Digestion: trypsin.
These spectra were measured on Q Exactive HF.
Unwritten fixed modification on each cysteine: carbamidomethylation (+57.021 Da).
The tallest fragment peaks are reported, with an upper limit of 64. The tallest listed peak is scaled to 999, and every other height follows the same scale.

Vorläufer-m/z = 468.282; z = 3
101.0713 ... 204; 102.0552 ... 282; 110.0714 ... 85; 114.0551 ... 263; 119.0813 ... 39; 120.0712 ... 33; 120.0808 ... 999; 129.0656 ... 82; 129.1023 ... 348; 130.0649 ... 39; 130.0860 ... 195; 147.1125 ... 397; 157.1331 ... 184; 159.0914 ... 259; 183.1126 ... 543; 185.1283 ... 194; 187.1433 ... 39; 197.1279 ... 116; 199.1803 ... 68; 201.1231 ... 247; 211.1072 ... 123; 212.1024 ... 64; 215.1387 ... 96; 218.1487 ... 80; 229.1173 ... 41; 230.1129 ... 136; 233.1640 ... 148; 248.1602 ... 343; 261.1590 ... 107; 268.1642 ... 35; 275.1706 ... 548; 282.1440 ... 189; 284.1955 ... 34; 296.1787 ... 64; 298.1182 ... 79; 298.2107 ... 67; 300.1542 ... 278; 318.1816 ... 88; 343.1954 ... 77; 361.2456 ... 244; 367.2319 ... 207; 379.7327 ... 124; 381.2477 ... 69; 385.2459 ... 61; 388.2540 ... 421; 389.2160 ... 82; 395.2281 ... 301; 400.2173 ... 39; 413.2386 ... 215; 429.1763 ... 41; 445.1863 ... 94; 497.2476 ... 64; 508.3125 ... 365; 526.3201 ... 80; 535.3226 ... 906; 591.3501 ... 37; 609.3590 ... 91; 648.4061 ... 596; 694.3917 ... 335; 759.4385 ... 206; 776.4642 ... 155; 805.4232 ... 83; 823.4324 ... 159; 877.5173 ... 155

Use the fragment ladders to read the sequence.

In neutral form, the 3+ precursor at m/z 468.282 has a mass of 1401.824 Da.

y series read C-terminus first; origin at water plus a proton (19.018):
y1 147.1125: +128.0947 = K
y2 218.1487: +71.0362 = A
y3 275.1706: +57.0219 = G
y4 388.2540: +113.0834 = L/I
y5 535.3226: +147.0686 = F
y6 648.4061: +113.0835 = L/I
y7 776.4642: +128.0581 = Q
y8 877.5173: +101.0531 = T
Last y ion to whole peptide (MH+): 525.31 = a gap, not read here

The b ions, taken from the N-terminus, build up from a proton (1.007):
b2 229.1173: +228.1100 = a gap (could be D + L/I, or E + V, or M + P, in either order)
b3 300.1542: +71.0369 = A
b4 413.2386: +113.0844 = L/I
b5 526.3201: +113.0815 = L/I

These singly charged ions give only part of the sequence: <gap 228.1100>ALLTQLFLGAK. L is written for L/I.

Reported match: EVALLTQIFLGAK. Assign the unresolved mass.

228.1100 = EV (calculated 228.111)
Total: 1401.823 Da calculated, 1401.824 Da from the precursor.

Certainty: very strong
Annotated peaks: 147.1125 [y1] | 218.1487 [y2] | 275.1706 [y3] | 388.2540 [y4] | 535.3226 [y5] | 268.1642 [y5++] | 648.4061 [y6] | 776.4642 [y7] | 877.5173 [y8] | 229.1173 [b2] | 300.1542 [b3] | 413.2386 [b4] | 526.3201 [b5] | 129.1023 [y1-H2O] | 130.0860 [y1-NH3] | 759.4385 [y7-NH3] | 211.1072 [b2-H2O] | 282.1440 [b3-H2O] | 395.2281 [b4-H2O] | 508.3125 [b5-H2O] | 609.3590 [b6-H2O] | 102.0552 [a1] | 201.1231 [a2] | 385.2459 [a4] | 129.0656 [int(GA)] | 157.1331 [int(AL-CO)] | 185.1283 [int(AL)] | 187.1433 [int(LT-CO)] | 197.1279 [int(LT-H2O)] | 212.1024 [int(TQ-H2O)] | 215.1387 [int(LT)] | 230.1129 [int(TQ)] | 233.1640 [int(IF-CO)] | 261.1590 [int(IF)] | 284.1955 [int(VAL)] | 298.2107 [int(ALL)] | 318.1816 [int(FLG)] | 343.1954 [int(LTQ)] | 389.2160 [int(QIF)] | 101.0713 [imm Q] | 120.0808 [imm F]